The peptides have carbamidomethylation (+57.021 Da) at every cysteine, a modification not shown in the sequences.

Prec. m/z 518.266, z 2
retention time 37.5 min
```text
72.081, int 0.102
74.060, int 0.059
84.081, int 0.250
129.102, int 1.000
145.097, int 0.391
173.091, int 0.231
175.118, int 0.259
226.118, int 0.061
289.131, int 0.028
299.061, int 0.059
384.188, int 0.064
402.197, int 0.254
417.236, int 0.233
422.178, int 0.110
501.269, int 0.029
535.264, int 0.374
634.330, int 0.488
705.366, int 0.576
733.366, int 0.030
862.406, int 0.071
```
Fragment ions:
* 175.118 = y1
* 422.178 = y3
* 535.264 = y4
* 634.330 = y5
* 705.366 = y6
* 417.236 = y7^2
* 402.197 = b4
* 501.269 = b5
* 384.188 = b4-H2O
* 72.081 = imm V
* 84.081 = imm K-NH3
Possible peptides:
1. SDKAVLSCR	confident
Chemical formula: C41H74N14O15S
Explained intensity: 59%
Bonds covered: 6 of 8
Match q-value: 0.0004
From protein: Lipoprotein-releasing system ATP-binding protein LolD (lolD, Q88KY4)
Taxon: Pseudomonas putida
Measured neutral mass: 1034.517 Da
Order not shown by the fragments: S1-D2, S7-C8

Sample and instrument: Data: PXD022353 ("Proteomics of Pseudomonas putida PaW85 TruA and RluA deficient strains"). Source organism: Pseudomonas putida KT2440. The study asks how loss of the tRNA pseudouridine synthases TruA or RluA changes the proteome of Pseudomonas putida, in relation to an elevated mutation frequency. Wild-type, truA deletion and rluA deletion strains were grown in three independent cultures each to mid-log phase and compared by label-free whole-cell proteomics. The sample: strain: PaW85 (KT2440 isogenic); material: whole cells; genotype: truA deletion; medium: M9 glucose + casamino acids; time: mid-log phase. Proteolytic enzyme: trypsin. MS/MS acquired on LTQ Orbitrap XL.